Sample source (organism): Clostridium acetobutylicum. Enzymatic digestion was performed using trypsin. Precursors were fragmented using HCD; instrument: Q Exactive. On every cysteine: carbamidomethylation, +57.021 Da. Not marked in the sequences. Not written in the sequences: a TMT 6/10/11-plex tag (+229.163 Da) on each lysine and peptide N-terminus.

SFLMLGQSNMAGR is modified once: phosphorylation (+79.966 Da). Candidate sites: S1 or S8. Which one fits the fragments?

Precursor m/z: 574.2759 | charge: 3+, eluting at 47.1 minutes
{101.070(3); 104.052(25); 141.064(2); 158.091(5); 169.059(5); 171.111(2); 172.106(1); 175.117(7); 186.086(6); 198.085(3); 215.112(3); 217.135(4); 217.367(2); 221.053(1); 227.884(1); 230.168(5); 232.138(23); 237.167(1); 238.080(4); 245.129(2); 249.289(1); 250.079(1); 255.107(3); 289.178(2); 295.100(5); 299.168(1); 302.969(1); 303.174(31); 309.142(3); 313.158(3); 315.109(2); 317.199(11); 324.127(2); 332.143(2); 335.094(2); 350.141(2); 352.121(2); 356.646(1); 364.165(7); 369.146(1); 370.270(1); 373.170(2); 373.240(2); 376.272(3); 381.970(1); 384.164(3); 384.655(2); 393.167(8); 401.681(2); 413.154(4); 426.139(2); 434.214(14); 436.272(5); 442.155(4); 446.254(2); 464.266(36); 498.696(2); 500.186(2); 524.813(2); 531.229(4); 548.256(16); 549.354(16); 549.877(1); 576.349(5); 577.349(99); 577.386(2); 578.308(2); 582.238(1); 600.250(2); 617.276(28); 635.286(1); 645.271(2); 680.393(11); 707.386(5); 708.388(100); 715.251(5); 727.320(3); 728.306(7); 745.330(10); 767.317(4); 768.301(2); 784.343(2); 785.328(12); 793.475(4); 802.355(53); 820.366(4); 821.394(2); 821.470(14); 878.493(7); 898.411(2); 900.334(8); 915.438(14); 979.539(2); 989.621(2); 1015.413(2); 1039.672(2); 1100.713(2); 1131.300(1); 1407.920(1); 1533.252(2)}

Ion(s) b2 at 464.266, b3 at 577.349 and b4 at 708.388: match for S8, no match for S1. The modification is on S8: SFLMLGQS[Phospho]NMAGR.

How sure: secure
Fragment assignments: Imm-Q = 101.07, Imm-M = 104.05, y1-NH3 = 158.09, int. LG = 171.11, y1 = 175.12, int. GQ = 186.09, y2-NH3 = 215.11, int. LM-CO = 217.14, tag ion = 230.17, y2 = 232.14, int. LM = 245.13, int. LGQ = 299.17, y3 = 303.17, y6-H3PO4 2+ = 309.14, b1 = 317.20, y7-H3PO4 2+ = 373.17, y8-H3PO4 2+ = 401.68, y7-H2O 2+ = 413.15, y4 = 434.21, a2 = 436.27, y8-NH3 2+ = 442.16, b2-H2O = 446.25, b2 = 464.27, y9-NH3 2+ = 498.70, y5-NH3 = 531.23, y5 = 548.26, a3 = 549.35, b3 = 577.35, y6-H3PO4 = 617.28, a4 = 680.39, b4 = 708.39, y6 = 715.25, y7-H3PO4 = 745.33, a5 = 793.48, y8-H3PO4 = 802.36, b5 = 821.47, b6 = 878.49, y8 = 900.33, y9-H3PO4 = 915.44